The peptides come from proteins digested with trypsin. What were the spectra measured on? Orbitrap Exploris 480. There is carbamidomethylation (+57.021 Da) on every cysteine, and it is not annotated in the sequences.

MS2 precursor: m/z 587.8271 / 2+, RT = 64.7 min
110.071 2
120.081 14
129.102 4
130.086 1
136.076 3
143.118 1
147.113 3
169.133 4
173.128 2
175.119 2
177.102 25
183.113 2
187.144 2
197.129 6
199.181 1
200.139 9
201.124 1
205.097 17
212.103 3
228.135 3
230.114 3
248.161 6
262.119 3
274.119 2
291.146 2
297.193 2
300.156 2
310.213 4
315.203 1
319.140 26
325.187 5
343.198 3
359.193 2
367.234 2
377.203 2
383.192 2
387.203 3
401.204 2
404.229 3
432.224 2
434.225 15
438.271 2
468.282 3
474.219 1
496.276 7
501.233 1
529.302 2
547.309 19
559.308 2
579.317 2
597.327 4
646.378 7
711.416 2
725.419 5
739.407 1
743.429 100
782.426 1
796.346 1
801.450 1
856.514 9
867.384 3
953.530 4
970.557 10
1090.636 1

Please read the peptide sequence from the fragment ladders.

Precursor: m/z 587.8271; charge: 2+; neutral mass: 1173.640 Da.

y ions read from the C-terminal end; the starting point is water plus a proton (19.018):
y1 147.113: +128.095 = K
y2 248.161: +101.048 = T
y3 377.203: +129.042 = E
y4 434.225: +57.022 = G
y5 547.309: +113.084 = L/I
y6 646.378: +99.069 = V
y7 743.429: +97.051 = P
y8 856.514: +113.085 = L/I
y9 970.557: +114.043 = N
From the final y ion to the full peptide (MH+): 204.09 = a gap, perhaps F + G

The b series goes from the N-terminus, and its starting value is a proton (1.007):
b2 205.097: +204.090 = a gap, perhaps F + G
b3 319.140: +114.043 = N
b4 432.224: +113.084 = L/I

Result: [204.090 Da]NLPVLGETK, incomplete where a mass is shown. Read L as L or I.

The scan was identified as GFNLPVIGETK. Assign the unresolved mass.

204.090 = GF (calculated 204.090)
Peptide mass: 1173.639 Da (calculated).

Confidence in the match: 99%
Peaks accounted for: 120.081 -> imm F, 129.102 -> y1-H2O, 130.086 -> y1-NH3, 147.113 -> y1, 169.133 -> int PV-CO, 177.102 -> a2, 197.129 -> int PV, 200.139 -> int NL-CO, 205.097 -> b2, 228.135 -> int NL, 248.161 -> y2, 262.119 -> int FN, 291.146 -> a3, 300.156 -> int IGE, 310.213 -> int LPV, 319.140 -> b3, 325.187 -> int NLP, 359.193 -> y3-H2O, 367.234 -> int PVIG, 377.203 -> y3, 401.204 -> int IGET, 404.229 -> a4, 432.224 -> b4, 434.225 -> y4, 496.276 -> int PVIGE, 529.302 -> y5-H2O, 547.309 -> y5, 579.317 -> parent-NH3^2, 597.327 -> int PVIGET, 646.378 -> y6, 725.419 -> y7-H2O, 743.429 -> y7, 856.514 -> y8, 953.530 -> y9-NH3, 970.557 -> y9